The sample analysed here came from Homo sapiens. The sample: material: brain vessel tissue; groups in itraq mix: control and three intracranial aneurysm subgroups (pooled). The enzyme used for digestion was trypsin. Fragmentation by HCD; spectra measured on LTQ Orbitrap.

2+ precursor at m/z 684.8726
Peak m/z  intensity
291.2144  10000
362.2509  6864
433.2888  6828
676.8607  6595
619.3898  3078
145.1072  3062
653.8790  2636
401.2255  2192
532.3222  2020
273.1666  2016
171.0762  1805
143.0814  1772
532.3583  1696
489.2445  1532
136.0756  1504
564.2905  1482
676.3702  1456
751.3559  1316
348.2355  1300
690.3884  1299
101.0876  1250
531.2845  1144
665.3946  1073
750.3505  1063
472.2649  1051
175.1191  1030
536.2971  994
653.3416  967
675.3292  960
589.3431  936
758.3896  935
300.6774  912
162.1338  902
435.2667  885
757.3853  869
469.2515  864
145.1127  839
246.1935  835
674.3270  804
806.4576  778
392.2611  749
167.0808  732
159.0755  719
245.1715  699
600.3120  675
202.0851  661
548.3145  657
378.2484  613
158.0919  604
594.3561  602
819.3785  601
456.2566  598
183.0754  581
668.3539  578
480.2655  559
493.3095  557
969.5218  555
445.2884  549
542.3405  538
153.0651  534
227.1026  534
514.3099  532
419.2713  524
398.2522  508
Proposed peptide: (+144.10)-QQYE(+57.02)SVAAK(+144.10) (fairly high)
Modifications: an iTRAQ 4-plex tag on the N-terminus, carbamidomethylation on E4 and an iTRAQ 4-plex tag on K9
Elemental formula: C54[13C]6H97N15[15N]2O19
Theoretical neutral mass: 1367.7289 Da
Mass error: +1.3 ppm
Bond coverage: 8 of 8
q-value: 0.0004
From protein: Vimentin (VIM, P08670)
Taxon: Homo sapiens
Fragment ions:
ion	m/z
y1	291.2144
y2	362.2509
y3	433.2888
y5	619.3898
b2	401.2255
b1	273.1666
internal-AA	143.0814
y4	532.3583
Imm-Y	136.0756
b3	564.2905
b4	750.3505
a3	536.2971
a1	245.1715
b5-H2O	819.3785